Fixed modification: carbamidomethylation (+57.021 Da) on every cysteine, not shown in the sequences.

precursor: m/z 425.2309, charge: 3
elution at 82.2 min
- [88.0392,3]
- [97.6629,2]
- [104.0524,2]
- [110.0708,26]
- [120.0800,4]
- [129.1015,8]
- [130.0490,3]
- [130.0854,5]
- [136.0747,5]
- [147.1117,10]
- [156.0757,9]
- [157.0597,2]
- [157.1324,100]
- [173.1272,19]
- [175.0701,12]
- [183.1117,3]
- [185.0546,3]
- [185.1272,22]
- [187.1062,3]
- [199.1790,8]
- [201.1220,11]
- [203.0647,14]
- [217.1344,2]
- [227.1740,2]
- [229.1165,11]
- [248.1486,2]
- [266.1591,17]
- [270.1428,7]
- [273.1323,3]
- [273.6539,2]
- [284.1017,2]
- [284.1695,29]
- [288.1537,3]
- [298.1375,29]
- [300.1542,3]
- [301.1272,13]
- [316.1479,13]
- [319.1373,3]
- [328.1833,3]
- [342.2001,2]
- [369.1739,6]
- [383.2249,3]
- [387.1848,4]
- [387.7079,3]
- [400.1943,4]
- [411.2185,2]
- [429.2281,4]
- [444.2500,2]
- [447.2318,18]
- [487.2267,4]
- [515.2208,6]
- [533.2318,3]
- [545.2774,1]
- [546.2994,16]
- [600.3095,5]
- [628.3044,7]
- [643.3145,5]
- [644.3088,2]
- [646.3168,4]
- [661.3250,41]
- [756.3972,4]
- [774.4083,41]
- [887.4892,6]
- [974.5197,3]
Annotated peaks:
88.0392,D immonium
110.0708,H immonium
129.1015,y1-H2O
130.0854,y1-NH3
136.0747,Y immonium
147.1117,y1
157.1324,a2
173.1272,internal SI-CO
175.0701,internal N[+0.9840]S-CO
183.1117,internal SI-H2O
185.0546,internal N[+0.9840]S-H2O
185.1272,b2
199.1790,internal II-CO
201.1220,internal SI
203.0647,internal N[+0.9840]S
227.1740,internal II
229.1165,internal LN[+0.9840]
266.1591,y2-H2O
273.1323,internal YH-CO
273.6539,y4^2+
284.1695,y2
298.1375,internal LN[+0.9840]S-H2O
300.1542,b3
301.1272,internal YH
316.1479,internal LN[+0.9840]S
328.1833,internal IDV
342.2001,internal IID
369.1739,b4-H2O
387.1848,b4
387.7079,y6^2+
400.1943,internal VYH
429.2281,internal LN[+0.9840]SI
444.2500,y7^2+
447.2318,y3
515.2208,internal DVYH
545.2774,y9^2+
546.2994,y4
643.3145,y5-H2O
661.3250,y5
756.3972,y6-H2O
774.4083,y6
887.4892,y7
974.5197,y8
Candidates:
1) ALN[+0.9840]SIIDVYHK, probability 99%

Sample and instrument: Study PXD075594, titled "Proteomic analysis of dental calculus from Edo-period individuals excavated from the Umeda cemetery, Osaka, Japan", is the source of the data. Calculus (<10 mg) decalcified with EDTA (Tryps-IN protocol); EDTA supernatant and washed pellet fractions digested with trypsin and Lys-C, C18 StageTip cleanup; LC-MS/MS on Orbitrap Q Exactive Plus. Cleavage enzyme: trypsin. Setup: Q Exactive Plus, HCD.